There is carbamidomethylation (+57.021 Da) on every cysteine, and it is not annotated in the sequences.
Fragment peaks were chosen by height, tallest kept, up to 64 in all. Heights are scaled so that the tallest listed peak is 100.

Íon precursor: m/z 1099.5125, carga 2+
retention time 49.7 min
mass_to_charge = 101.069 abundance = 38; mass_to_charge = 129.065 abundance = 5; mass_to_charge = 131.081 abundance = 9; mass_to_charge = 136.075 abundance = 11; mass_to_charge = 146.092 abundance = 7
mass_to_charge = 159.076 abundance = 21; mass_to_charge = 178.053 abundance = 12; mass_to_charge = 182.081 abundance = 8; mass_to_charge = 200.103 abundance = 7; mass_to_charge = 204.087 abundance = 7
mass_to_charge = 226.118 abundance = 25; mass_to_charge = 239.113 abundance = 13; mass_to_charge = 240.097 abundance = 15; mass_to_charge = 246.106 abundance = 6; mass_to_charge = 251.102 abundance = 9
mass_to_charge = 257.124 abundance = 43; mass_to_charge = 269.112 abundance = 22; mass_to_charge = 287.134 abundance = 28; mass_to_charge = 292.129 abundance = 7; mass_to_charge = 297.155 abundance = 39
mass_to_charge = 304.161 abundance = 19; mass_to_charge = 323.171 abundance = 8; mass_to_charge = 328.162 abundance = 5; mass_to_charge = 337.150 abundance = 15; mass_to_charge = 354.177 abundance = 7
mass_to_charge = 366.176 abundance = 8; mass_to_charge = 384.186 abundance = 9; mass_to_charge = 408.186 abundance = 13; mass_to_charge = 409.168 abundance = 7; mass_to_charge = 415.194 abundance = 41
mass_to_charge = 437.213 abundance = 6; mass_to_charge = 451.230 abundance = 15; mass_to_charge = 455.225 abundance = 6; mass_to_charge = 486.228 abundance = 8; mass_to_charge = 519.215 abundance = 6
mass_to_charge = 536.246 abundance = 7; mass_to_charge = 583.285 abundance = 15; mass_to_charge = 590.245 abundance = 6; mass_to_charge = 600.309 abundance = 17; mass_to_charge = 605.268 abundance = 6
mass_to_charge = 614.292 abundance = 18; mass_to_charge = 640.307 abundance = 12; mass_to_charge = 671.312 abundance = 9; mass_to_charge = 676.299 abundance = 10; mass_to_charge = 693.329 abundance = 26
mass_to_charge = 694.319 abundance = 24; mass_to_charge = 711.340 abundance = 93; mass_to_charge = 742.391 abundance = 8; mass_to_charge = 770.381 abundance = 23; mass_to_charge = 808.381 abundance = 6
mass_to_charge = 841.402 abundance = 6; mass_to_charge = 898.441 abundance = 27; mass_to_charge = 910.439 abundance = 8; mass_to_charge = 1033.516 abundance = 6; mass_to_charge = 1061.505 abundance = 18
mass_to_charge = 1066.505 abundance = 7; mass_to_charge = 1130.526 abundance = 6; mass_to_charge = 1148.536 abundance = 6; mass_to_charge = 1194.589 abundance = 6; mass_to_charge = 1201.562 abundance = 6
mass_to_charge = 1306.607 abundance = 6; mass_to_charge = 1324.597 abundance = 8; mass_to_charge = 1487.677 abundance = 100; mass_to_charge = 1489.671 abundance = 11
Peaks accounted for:
m/z 131.081: a2
m/z 136.075: immonium Y
m/z 159.076: b2
m/z 182.081: y1
m/z 200.103: int AQ
m/z 226.118: int QP
m/z 246.106: int SAS
m/z 251.102: y2-H2O
m/z 257.124: int QQ
m/z 269.112: y2
m/z 287.134: b3
m/z 292.129: int QY
m/z 297.155: int PQA
m/z 323.171: int PPQ
m/z 328.162: int AQQ
m/z 354.177: int QQP
m/z 409.168: y4-H2O
m/z 415.194: b4
m/z 451.230: int PPQQ
m/z 590.245: y5
m/z 614.292: int PPQQY
m/z 640.307: b6
m/z 671.312: int PPQQYG
m/z 693.329: b7-H2O
m/z 694.319: b7-NH3
m/z 711.340: b7
m/z 1306.607: b12-H2O
m/z 1487.677: y13
Candidates:
- SAQQPQAPPQQYGVQYSASY	almost certain, 99%
Modified residues: none
Chemical formula: C97H140N26O33
Mass error: +1.3 ppm
Explained intensity: 61%
Bond coverage: 8 of 19
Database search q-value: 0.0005
Organism: Mus musculus
Measured neutral mass: 2197.010 Da
Residues the ladder does not order: S1-A2, P5-Q6, P8-Q15, Y16-A18

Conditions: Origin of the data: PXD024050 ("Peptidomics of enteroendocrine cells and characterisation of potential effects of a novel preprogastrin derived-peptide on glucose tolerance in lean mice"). Species: Mus musculus. Note that the peptides were measured with no protease digestion. The instrument was Q Exactive.